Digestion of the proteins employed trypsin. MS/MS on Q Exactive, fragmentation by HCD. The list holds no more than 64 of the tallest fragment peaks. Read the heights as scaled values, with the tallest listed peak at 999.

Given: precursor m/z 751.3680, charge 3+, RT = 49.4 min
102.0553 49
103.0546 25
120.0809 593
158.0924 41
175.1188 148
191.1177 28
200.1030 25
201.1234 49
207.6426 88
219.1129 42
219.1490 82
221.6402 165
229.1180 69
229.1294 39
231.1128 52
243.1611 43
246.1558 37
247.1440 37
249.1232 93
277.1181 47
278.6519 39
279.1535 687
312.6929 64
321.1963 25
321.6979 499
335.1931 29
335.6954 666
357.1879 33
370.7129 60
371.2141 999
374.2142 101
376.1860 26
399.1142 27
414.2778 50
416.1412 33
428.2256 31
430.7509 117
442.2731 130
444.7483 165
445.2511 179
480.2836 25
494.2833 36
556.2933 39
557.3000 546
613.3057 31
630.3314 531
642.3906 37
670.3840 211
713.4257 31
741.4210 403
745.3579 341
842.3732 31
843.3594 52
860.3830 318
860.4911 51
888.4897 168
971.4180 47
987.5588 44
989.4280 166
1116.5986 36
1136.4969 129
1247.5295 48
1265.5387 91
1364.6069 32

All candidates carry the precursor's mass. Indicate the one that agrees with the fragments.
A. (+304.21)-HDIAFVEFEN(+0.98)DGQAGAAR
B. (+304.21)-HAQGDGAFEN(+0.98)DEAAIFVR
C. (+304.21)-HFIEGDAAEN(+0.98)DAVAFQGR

A; (+304.21)-HDIAFVEFEN(+0.98)DGQAGAAR. b and y ions matched: 24 for A, 3 for B and 6 for C.

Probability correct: 99%
Peak annotations: imm. E 102.06, imm. F 120.08, y1-NH3 158.09, y1 175.12, internal-AF-CO 191.12, internal-QA 200.10, internal-DI-CO 201.12, internal-AF 219.11, internal-FV-CO 219.15, b1^2 221.64, internal-DI 229.12, y2-NH3 229.13, y2 246.16, internal-FV 247.14, internal-EF-CO 249.12, internal-EF 277.12, b2^2 279.15, b3^2 335.70, y4-NH3 357.19, b4^2 371.21, y4 374.21, internal-FVE 376.19, a1 414.28, internal-N(+0.98)DGQ 416.14, y5-NH3 428.23, b1 442.27, b5^2 444.75, y5 445.25, b6^2 494.28, b2 557.30, y7-NH3 613.31, y7 630.33, a3 642.39, b3 670.38, a4 713.43, b4 741.42, y8 745.36, y9-H2O 842.37, y9-NH3 843.36, y9 860.38, a5 860.49, b5 888.49, y10-H2O 971.42, b6 987.56, y10 989.43, b7 1116.60, y11 1136.50, y12-H2O 1247.53, y12 1265.54, y13 1364.61